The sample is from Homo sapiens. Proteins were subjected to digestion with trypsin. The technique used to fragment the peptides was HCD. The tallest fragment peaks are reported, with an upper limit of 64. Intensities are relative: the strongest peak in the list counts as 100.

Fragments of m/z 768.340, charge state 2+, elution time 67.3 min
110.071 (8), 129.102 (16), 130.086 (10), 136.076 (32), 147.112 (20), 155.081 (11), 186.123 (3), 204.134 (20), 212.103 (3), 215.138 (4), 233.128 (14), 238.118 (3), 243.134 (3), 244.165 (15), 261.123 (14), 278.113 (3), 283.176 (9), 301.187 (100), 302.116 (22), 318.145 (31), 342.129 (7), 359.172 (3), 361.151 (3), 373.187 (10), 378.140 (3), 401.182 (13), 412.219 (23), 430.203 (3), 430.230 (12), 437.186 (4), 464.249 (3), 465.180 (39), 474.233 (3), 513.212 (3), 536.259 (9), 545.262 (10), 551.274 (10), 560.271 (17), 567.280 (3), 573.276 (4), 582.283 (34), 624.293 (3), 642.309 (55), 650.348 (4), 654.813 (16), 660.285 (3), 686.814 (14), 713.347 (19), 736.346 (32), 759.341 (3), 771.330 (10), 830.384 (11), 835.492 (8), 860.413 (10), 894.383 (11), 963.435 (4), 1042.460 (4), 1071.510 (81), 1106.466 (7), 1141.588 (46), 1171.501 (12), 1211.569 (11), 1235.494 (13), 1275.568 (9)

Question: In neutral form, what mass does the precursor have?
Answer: 1534.665 Da, i.e. (m/z − 1.00728) × 2.

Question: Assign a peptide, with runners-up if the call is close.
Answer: YPGM[+15.9949]PNFAPDEPGK
Match confidence: fairly confident
Also possible: none close

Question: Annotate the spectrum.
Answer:
129.10	y1-H2O
130.09	y1-NH3
136.08	Y immonium
147.11	y1
155.08	int. PG
186.12	y2-H2O
204.13	y2
212.10	int. PN
233.13	a2
261.12	b2
283.18	y3-H2O
301.19	y3
302.12	int. PGM[+15.9949]
318.15	b3
342.13	int. PDE
359.17	int. PNF
401.18	b4-CH4SO
412.22	y4-H2O
430.23	y4
437.19	a4
465.18	b4
513.21	int. PGM[+15.9949]PN
536.26	y10++
624.29	y6-H2O
642.31	y6
654.81	y13-CH4SO++
660.29	int. PGM[+15.9949]PNF
686.81	y13++
713.35	y7
736.35	parent-CH4SO++
759.34	parent-H2O++
830.38	b8-CH4SO
860.41	y8
894.38	b8
1042.46	b10-CH4SO
1071.51	y10
1106.47	b10
1171.50	b11-CH4SO
1211.57	y12-CH4SO
1235.49	b11
1275.57	y12